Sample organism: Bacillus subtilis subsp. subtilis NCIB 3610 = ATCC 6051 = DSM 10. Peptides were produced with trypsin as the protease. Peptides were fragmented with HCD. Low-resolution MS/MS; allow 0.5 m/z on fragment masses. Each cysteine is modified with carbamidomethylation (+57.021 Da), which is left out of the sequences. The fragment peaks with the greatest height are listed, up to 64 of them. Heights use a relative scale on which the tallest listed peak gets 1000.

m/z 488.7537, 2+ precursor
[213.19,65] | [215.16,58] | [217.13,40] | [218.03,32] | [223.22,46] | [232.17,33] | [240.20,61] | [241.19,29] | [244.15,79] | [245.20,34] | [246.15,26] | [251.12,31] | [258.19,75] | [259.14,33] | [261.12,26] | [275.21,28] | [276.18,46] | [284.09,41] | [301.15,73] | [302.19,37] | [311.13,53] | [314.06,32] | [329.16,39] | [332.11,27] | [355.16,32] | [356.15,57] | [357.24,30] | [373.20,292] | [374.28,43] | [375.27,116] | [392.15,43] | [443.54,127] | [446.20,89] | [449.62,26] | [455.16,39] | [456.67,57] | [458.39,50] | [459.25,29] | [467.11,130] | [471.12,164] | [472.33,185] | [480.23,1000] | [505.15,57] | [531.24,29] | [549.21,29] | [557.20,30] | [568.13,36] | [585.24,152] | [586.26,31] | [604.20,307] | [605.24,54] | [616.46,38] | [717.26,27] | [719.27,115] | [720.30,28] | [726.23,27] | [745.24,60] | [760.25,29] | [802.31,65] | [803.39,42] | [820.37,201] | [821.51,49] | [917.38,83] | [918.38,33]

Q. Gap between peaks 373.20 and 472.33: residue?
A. They sit 99.13 apart, and that matches valine (V) (residue mass 99.07).

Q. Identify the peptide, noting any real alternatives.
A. RTDVLCGR, probability 99%

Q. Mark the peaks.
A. y2 = 232.17; y3 = 392.15; y4 = 505.15; y5 = 604.20; y6 = 719.27; y7 = 820.37; b2 = 258.19; b3 = 373.20; b4 = 472.33; b5 = 585.24; b6 = 745.24; b3-H2O = 355.16; b3-NH3 = 356.15; b4-NH3 = 455.16; a6 = 717.26; b3 13C = 374.28; y5 13C = 605.24; y6 13C = 720.30; y7 13C = 821.51

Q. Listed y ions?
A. y2, y3, y4, y5, y6 and y7.

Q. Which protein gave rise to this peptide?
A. Pantothenate synthetase (panC, P52998), residues 112 to 119.

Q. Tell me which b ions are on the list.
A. b2, b3, b4, b5 and b6.

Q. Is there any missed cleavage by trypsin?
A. Missed sites: 1, after R1.